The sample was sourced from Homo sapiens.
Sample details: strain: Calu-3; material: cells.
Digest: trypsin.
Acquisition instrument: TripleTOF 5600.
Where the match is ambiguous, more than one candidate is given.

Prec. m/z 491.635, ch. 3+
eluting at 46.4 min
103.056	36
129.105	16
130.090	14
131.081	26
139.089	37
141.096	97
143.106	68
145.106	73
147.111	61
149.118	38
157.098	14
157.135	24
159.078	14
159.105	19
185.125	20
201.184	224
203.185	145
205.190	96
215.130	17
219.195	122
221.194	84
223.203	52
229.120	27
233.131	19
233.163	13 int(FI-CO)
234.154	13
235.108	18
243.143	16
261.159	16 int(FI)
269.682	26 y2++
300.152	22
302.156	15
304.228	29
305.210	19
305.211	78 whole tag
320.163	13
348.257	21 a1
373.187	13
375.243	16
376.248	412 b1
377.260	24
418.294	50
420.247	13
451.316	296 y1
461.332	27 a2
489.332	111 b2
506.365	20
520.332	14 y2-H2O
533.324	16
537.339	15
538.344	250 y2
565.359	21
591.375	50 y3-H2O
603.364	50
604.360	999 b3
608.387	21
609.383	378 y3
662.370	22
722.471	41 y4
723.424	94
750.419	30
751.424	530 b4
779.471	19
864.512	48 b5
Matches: {"[iTRAQ8plex]-ALDFIASK[iTRAQ8plex]": "99%"}
PTMs: an iTRAQ 8-plex tag on the N-terminus and an iTRAQ 8-plex tag on K8 | Calculated mass: 1471.8860 Da | Backbone bonds with an ion: 7 of 7 | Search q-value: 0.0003 | Residues whose order the peaks leave open: none